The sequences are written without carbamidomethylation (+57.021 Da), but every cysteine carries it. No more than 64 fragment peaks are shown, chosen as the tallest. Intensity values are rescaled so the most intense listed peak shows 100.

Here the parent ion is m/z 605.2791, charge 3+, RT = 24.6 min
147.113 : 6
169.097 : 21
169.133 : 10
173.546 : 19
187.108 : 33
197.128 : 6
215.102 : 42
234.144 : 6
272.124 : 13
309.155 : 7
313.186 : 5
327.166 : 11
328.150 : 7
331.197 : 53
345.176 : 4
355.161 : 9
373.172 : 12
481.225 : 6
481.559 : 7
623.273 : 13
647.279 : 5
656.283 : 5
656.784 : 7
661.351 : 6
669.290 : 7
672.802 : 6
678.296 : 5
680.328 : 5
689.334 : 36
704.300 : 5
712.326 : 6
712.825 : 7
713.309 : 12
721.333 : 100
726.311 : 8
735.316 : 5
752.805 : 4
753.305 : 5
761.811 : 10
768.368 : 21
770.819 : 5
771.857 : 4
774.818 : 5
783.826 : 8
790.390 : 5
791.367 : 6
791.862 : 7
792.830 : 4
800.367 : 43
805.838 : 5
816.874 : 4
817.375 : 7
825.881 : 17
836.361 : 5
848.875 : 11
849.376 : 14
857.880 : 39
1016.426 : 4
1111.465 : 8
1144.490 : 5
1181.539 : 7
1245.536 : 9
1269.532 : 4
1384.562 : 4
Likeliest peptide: VDGTPVTQGM[Oxidation]ETTQPSK + a sodium ion in place of a proton (+21.982 Da) (site open) 0.90
Precursor neutral mass: 1812.815 Da
Assigned peaks: 147.113 is y1+, 234.144 is y2+, 331.197 is y3+, 661.351 is y6+, 1016.426 is y9+, 1144.490 is y10+, 1245.536 is y11+, 623.273 is y11++, 672.802 is y12++, 721.333 is y13++, 771.857 is y14++, 800.367 is y15++, 857.880 is y16++, 215.102 is b2+, 272.124 is b3+, 373.172 is b4+, 313.186 is y3-H2O+, 1181.539 is y11-CH4SO+, 689.334 is y13-CH4SO++, 712.326 is y13-H2O++, 712.825 is y13-NH3++, 768.368 is y15-CH4SO++, 791.367 is y15-H2O++, 791.862 is y15-NH3++, 825.881 is y16-CH4SO++, 848.875 is y16-H2O++, 849.376 is y16-NH3++, 355.161 is b4-H2O+, 187.108 is a2+, 345.176 is a4+, 169.133 is int. PV-CO, 197.128 is int. PV, 309.155 is int. TQP-H2O, 327.166 is int. TQP

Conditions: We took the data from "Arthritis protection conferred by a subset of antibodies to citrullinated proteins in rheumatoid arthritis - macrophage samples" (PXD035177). The sample material stems from Mus musculus. Recorded for this sample: material: macrophage protein extract; treatment: LPS stimulation overnight; dose: 500 ng/ml LPS; extract: immunoprecipitation with biotinylated monoclonal antibody. Cleaved with trypsin. MS2 spectra: HCD, acquired on Orbitrap Fusion Lumos.